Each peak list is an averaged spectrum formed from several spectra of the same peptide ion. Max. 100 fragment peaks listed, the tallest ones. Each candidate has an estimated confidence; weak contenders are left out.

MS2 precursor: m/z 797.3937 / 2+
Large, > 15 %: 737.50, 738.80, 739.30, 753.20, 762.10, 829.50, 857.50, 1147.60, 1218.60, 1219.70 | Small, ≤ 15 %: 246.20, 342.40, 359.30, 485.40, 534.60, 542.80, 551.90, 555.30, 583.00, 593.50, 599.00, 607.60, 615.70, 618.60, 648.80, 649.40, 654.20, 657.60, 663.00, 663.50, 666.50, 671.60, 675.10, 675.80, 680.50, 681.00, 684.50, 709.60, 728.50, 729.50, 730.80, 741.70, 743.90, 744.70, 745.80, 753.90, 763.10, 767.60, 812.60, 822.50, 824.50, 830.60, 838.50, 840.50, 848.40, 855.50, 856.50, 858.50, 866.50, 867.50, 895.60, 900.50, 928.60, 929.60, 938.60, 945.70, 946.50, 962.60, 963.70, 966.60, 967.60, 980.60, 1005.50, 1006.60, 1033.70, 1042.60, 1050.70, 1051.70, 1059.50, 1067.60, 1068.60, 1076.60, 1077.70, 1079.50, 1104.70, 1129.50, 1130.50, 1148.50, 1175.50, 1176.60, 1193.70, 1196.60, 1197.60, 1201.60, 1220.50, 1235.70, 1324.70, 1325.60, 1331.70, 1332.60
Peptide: NMIAAAREAREQYA
ID confidence: 99%
Competing matches: none in contention
Formula: C66H108N22O22S
Bonds covered: 8 of 13
Protein: Probable 5-methyltetrahydropteroyltriglutamate--homocysteine methyltransferase (met26, Q9UT19)
Labelled peaks:
246.20	b2
359.30	b3
555.30	b6-NH3
607.60	b11++
649.40	y5-NH3
666.50	y5
671.60	b12++
728.50	b7
729.50	b7 isotope
737.50	y6
753.20	b13++
829.50	a8
840.50	b8-NH3
848.40	y7-H2O
857.50	b8
858.50	b8 isotope
866.50	y7
867.50	y7 isotope
928.60	b9
929.60	b9 isotope
1005.50	y8-NH3
1006.60	y8-NH3 isotope
1067.60	b10-NH3
1068.60	b10-NH3 isotope
1076.60	y9-NH3
1077.70	y9-NH3 isotope
1147.60	y10-NH3
1148.50	y10-NH3 isotope
1196.60	b11-NH3
1197.60	b11-NH3 isotope
1218.60	y11-NH3
1219.70	y11-NH3 isotope
1235.70	y11
1324.70	b12-NH3
1325.60	b12-NH3 isotope
1331.70	y12-NH3
1332.60	y12-NH3 isotope

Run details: Organism: Schizosaccharomyces pombe. Fragmentation | CID. Expect fragment mass errors of up to 0.5 m/z.